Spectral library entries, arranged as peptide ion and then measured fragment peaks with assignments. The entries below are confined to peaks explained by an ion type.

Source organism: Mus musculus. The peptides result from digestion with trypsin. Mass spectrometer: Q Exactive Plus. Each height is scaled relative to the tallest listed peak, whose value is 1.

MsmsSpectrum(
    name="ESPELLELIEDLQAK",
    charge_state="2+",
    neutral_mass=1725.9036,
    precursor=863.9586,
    mz_values=np.array([129.102, 147.112, 199.108, 218.150, 227.102, 242.150, 243.134, 296.123, 314.134, 328.197, 329.182, 338.208, 340.186, 346.207, 356.218, 358.161, 425.166, 427.217, 443.176, 453.271, 459.293, 471.245, 538.251, 556.260, 574.320, 582.314, 651.335, 669.345, 695.392, 703.360, 755.921, 816.444, 929.532, 1058.573, 1171.653, 1284.742, 1413.771]),
    intensity_values=np.array([0.06, 0.07, 0.21, 0.13, 1.00, 0.07, 0.13, 0.21, 0.14, 0.11, 0.12, 0.11, 0.84, 0.16, 0.15, 0.06, 0.43, 0.06, 0.13, 0.12, 0.21, 0.06, 0.17, 0.17, 0.21, 0.23, 0.15, 0.13, 0.14, 0.45, 0.11, 0.56, 0.52, 0.73, 0.61, 0.27, 0.14]),
    assignment=["y1-H2O", "y1", "internal PE-CO", "y2", "internal PE", "internal LQ", "internal EL", "b3-H2O", "b3", "y3-H2O", "y3-NH3", "internal ELL-H2O", "internal PEL", "y3", "internal ELL", "internal IED", "b4-H2O", "internal SPEL", "b4", "internal PELL", "y4", "internal LIED", "b5-H2O", "b5", "y5", "internal PELLE", "b6-H2O", "b6", "internal PELLEL", "y6", "y13++", "y7", "y8", "y9", "y10", "y11", "y12"]
)
ID confidence: firm, 99%

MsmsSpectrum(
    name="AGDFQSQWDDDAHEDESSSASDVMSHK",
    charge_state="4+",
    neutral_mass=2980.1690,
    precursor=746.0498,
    mz_values=np.array([216.098, 225.098, 244.092, 266.160, 276.134, 284.170, 363.166, 371.202, 391.160, 402.192, 502.246, 519.223, 601.310, 716.336, 785.365, 803.371, 874.406, 943.416, 961.440, 973.891, 1031.405, 1124.438]),
    intensity_values=np.array([0.39, 0.21, 0.77, 0.10, 0.34, 0.26, 0.54, 0.40, 0.12, 0.19, 0.50, 0.28, 0.50, 0.49, 0.21, 1.00, 0.44, 0.11, 0.34, 0.22, 0.30, 0.36]),
    assignment=["a3", "internal SH", "b3", "y2-H2O", "internal FQ", "y2", "a4", "y3", "b4", "y7++", "y4", "b5", "y5", "y6", "y7-H2O", "y7", "y8", "y9-H2O", "y9", "y18++", "y19++", "y20++"]
)
ID confidence: firm, 99%

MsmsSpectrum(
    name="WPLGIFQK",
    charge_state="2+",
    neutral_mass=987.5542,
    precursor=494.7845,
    mz_values=np.array([70.066, 84.045, 84.081, 86.097, 120.081, 129.102, 147.112, 159.091, 401.742, 422.240, 592.341, 705.425, 802.473]),
    intensity_values=np.array([0.59, 0.10, 0.22, 1.00, 0.56, 0.34, 0.28, 0.84, 0.14, 0.12, 0.38, 0.12, 0.48]),
    assignment=["imm. P", "imm. Q-NH3", "imm. K-NH3", "imm. L/I", "imm. F", "y1-H2O", "y1", "imm. W", "y7++", "y3", "y5", "y6", "y7"]
)
ID confidence: good, 95%